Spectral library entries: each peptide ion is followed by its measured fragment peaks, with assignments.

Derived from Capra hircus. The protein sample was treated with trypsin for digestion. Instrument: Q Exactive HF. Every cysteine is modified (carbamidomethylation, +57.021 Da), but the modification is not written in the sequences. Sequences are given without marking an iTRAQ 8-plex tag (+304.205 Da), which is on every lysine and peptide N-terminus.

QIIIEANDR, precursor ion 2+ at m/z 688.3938
102.05  7.56 "E immonium";
103.88  6.24;
110.07  13.13;
112.09  12.45 "R-NH3 immonium";
122.06  7.16;
139.09  8.95;
141.09  20.41;
143.11  7.86;
145.10  17.07;
147.11  20.53;
149.12  11.41;
158.09  9.48 "y1-NH3";
159.10  8.87;
163.11  7.40;
175.12  100.00 "y1";
186.09  10.27 "int AN";
199.18  11.12 "int II-CO";
201.18  34.81;
203.18  34.30;
205.19  11.38;
214.16  10.86;
219.19  18.09;
221.19  16.48;
227.18  8.19 "int II";
227.43  7.40;
227.95  6.34;
242.15  12.66;
290.15  9.48 "y2";
304.22  13.84;
305.21  21.67;
314.17  9.18 "int IEA";
326.17  7.13;
328.17  14.90;
355.24  7.37;
387.16  12.83 "y3-NH3";
405.27  13.20 "a1";
433.27  71.99 "b1";
440.28  8.91;
458.20  9.29 "y4-NH3";
468.27  26.46;
475.23  43.93 "y4";
546.35  36.47 "b2";
581.35  9.79;
587.25  8.14 "y5-NH3";
604.27  15.31 "y5";
659.43  23.40 "b3";
717.35  28.45 "y6";
812.42  6.68 "y7-H2O";
830.44  46.85 "y7";
840.42  10.43;
943.53  48.50 "y8";
953.51  21.08;
1032.79  6.81;
1053.58  13.85;
1054.56  18.88;
1062.07  6.86;
1071.58  94.56;
1157.61  12.29;
1211.70  8.52;
1229.69  13.45;
1233.70  10.10;
1235.68  9.15
Match probability: 99%

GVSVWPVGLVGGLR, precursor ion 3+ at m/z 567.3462
102.33  2.31;
112.65  2.49;
130.07  9.78;
131.35  2.41;
132.08  5.65;
133.09  9.12;
136.08  9.19;
147.11  3.28;
159.09  100.00 "W immonium";
169.13  22.64 "int PV-CO";
170.06  6.74;
171.30  2.76;
171.47  2.87;
175.12  12.00 "y1";
187.09  8.74;
197.13  8.72 "int PV";
201.18  4.05;
219.19  4.06;
221.20  3.26;
227.40  3.69;
227.43  15.17;
243.06  3.05;
254.15  11.61 "int PVG";
305.21  4.95 "whole tag";
327.21  3.57;
339.24  3.53;
362.23  17.98 "b1";
367.23  6.12 "int PVGL";
385.22  6.65 "y4-NH3";
402.25  9.95 "y4";
404.27  3.44;
433.30  8.63 "a2";
450.93  2.84;
461.30  17.00 "b2";
492.63  3.18;
501.31  12.01 "y5";
518.32  4.02;
520.34  5.16 "a3";
530.32  30.57 "b3-H2O";
533.32  3.85;
548.33  40.84 "b3";
619.41  10.12 "a4";
629.38  14.56 "b4-H2O";
646.40  8.26;
647.40  23.06 "b4";
671.42  42.97 "y7";
759.49  6.41;
770.49  16.63 "y8";
771.51  3.25;
805.48  3.56;
833.48  7.28 "b5";
867.54  47.66 "y9";
1536.57  3.25
Match probability: 90%

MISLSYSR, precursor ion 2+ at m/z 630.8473
104.05  6.95 "M immonium";
110.07  9.60;
112.09  11.59 "R-NH3 immonium";
130.06  7.30;
136.08  30.59 "Y immonium";
139.09  4.68;
141.09  10.14;
143.11  5.56;
145.10  10.67;
147.11  11.70;
158.09  15.44 "y1-NH3";
159.10  10.30;
163.11  8.88;
165.12  5.46;
173.13  4.99 "int IS-CO";
175.12  44.31 "y1";
201.12  9.11 "int IS";
201.18  25.03;
203.18  19.68;
205.19  8.50;
217.14  5.88;
219.19  7.87;
221.20  7.74;
223.11  5.51 "int SY-CO";
245.13  27.22 "y2-NH3";
251.10  6.84 "int SY";
262.15  9.01 "y2";
270.15  5.18 "int SLS-H2O";
288.16  6.17 "int SLS";
304.23  7.25;
305.21  12.00 "whole tag";
332.16  9.38;
408.19  9.40 "y3-NH3";
408.25  10.36 "a1";
425.21  5.74 "y3";
433.21  5.12;
436.25  43.69 "b1";
495.22  6.54 "y4-NH3";
512.25  12.30 "y4";
521.34  4.56 "a2";
549.34  13.32 "b2";
618.35  7.85 "b3-H2O";
625.33  8.78 "y5";
636.37  16.80 "b3";
695.34  4.46 "y6-NH3";
712.36  34.07 "y6";
749.45  4.60 "b4";
807.44  6.27 "y7-H2O";
818.47  7.86 "b5-H2O";
825.45  39.10 "y7";
835.43  7.84;
836.48  7.16 "b5";
926.47  4.53;
938.48  13.51;
956.49  100.00;
1040.50  5.05;
1042.49  7.76;
1096.58  6.69;
1100.59  7.93;
1102.60  5.07;
1112.57  8.10;
1114.59  24.00;
1118.59  22.85;
1120.60  11.24
Match probability: 99%

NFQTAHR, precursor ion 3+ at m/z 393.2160
101.07  13.82 "Q immonium";
110.07  31.47 "H immonium";
110.08  2.13;
112.09  3.60 "R-NH3 immonium";
131.05  1.89;
138.07  1.84;
139.09  2.13;
141.09  4.50;
143.11  1.85;
145.10  2.91;
147.11  5.70;
152.61  4.41;
153.11  100.00;
155.09  3.12;
156.59  6.08 "y2++";
157.11  1.94 "y1-H2O";
158.09  6.36 "y1-NH3";
159.10  2.05;
165.10  6.91;
171.94  2.33;
172.11  1.84;
175.12  43.47 "y1";
181.11  2.79 "int AH-CO";
190.15  2.76;
192.11  2.60 "y3++";
201.18  3.23;
203.18  5.27;
209.10  6.80 "int AH";
221.20  3.24;
227.41  2.21;
252.14  6.80;
261.15  2.53;
276.14  2.69 "int FQ";
277.14  3.37;
278.13  2.47;
292.14  2.23;
294.17  1.87 "y2-H2O";
295.15  9.40 "y2-NH3";
297.66  2.12 "y5-H2O++";
298.15  2.01 "y5-NH3++";
301.11  2.04;
305.21  2.53;
310.15  3.43 "int TAH";
312.18  11.46 "y2";
322.23  3.45;
366.19  3.19 "y3-NH3";
374.23  2.54;
383.22  17.85 "y3";
391.26  6.42;
418.25  3.78;
419.25  73.38;
421.18  2.45;
438.21  2.10 "int QTAH";
440.24  3.69;
467.24  3.62 "y4-NH3";
484.26  30.89 "y4";
538.32  7.85 "a2";
566.32  11.22 "b2";
577.29  2.87;
578.27  2.78;
583.34  1.94;
594.31  3.77 "y5-H2O";
595.30  13.18 "y5-NH3";
612.32  9.32 "y5"
Match probability: 99%